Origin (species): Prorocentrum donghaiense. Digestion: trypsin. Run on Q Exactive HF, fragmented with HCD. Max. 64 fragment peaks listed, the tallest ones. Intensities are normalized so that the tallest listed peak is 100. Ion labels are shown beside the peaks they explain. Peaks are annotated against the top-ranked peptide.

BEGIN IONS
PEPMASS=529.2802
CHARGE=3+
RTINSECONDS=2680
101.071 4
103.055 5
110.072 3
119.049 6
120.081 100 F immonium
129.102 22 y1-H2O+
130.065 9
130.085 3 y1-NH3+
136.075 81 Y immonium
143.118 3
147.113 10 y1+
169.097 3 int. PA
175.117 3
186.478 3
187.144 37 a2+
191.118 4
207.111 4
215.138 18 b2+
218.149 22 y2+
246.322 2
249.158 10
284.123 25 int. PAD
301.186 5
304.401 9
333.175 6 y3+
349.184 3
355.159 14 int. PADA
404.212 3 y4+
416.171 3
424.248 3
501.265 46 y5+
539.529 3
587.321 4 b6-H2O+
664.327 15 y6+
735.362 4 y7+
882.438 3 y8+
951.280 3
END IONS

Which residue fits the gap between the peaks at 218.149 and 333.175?
Gap: 115.026 | Match: aspartate (D) | Residue mass: 115.027

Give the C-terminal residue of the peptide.
The residue is lysine (K).

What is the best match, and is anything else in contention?
TLLYGGVFAYPADAK (confident, 99%)